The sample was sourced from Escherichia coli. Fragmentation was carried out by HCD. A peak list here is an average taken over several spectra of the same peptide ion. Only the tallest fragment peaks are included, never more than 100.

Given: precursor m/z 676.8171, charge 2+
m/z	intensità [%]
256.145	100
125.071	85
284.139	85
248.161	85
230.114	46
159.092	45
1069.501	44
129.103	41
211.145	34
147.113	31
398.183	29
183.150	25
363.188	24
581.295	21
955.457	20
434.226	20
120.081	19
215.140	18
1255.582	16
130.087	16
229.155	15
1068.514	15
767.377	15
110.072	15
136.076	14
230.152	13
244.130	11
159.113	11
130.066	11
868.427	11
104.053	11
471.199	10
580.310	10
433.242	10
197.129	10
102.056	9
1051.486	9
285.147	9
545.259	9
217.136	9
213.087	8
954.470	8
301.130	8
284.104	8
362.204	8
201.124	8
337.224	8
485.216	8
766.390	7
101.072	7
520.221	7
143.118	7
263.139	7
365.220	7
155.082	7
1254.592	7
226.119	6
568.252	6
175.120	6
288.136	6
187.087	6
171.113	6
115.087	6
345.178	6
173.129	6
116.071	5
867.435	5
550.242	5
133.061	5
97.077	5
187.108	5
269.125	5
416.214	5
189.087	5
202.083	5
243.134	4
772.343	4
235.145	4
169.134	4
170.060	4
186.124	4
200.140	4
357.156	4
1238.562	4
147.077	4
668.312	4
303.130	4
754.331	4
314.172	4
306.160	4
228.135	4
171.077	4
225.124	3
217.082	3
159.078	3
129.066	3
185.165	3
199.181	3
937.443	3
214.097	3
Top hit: PWNSTWFAN[+0.9840]TK [99%]
Modifications: deamidation on N9
Formula: C64H85N15O18
Calculated mass: 1351.6197 Da
Share of listed intensity explained: 55%
Cleavages seen: 10 of 10
Protein: Small ribosomal subunit protein uS3 (rpsC, P0A7V3)
Location: 17-27
Organism: Escherichia coli
Identified fragments:
ion	m/z
immonium F	120.081
y1-H2O	129.103
y1-NH3	130.087
y1	147.113
immonium W	159.092
int ST-H2O	171.077
int ST	189.087
int NS	202.083
int N[+0.9840]T	217.082
y2-H2O	230.152
y2	248.161
a2	256.145
b2	284.139
b2 isotope	285.147
int TW	288.136
int WN	301.130
int NST	303.130
y3-H2O	345.178
y3	363.188
b3	398.183
y4-H2O	416.214
y4	434.226
b4	485.216
int WFAN[+0.9840]	520.221
b5-H2O	568.252
y5	581.295
precursor-NH3++	668.312
b6-H2O	754.331
y6	767.377
b6	772.343
y7	868.427
y8-H2O	937.443
y8	955.457
y9-H2O	1051.486
y9	1069.501
y10-NH3	1238.562
y10	1255.582